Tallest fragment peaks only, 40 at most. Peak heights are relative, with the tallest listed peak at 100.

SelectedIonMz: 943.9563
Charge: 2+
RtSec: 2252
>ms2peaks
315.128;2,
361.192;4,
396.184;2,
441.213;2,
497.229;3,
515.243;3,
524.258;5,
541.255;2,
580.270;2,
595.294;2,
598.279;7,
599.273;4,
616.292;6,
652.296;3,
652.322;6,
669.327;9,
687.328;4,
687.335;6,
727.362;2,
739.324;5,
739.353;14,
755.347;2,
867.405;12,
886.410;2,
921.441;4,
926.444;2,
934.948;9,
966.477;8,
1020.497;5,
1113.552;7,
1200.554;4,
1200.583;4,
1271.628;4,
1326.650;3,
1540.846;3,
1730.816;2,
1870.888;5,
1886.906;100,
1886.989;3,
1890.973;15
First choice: VGEQTTASFVQSGAYWR
Confidence in the match: very high
PTMs: none
Formula: C84H123N23O27
Theoretical neutral mass: 1885.8959 Da
Matched intensity: 78%
Bonds covered: 12 of 16
Species: Caulobacter vibrioides
Neutral mass: 1885.898 Da
Explained peaks:
m/z 315.13: int. GEQ
m/z 361.19: y(2)
m/z 396.18: b(4)-H2O
m/z 497.23: b(5)-H2O
m/z 515.24: b(5)
m/z 524.26: y(3)
m/z 595.29: y(4)
m/z 598.28: b(6)-H2O
m/z 599.27: b(6)-NH3
m/z 616.29: b(6)
m/z 652.32: y(5)
m/z 669.33: b(7)-H2O
m/z 687.33: b(7)
m/z 739.35: y(6)
m/z 867.41: y(7)
m/z 921.44: b(9)
m/z 934.95: parent-H2O^2+
m/z 966.48: y(8)
m/z 1020.50: b(10)
m/z 1113.55: y(9)
m/z 1200.58: y(10)
m/z 1271.63: y(11)
m/z 1730.82: y(15)
m/z 1886.91: parent

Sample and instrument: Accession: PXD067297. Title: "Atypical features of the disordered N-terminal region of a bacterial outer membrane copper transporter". Species: Caulobacter vibrioides NA1000. Recorded for this sample: strain: NA1000; medium: PYE. Enzyme: trypsin. The peptides were measured on timsTOF Pro.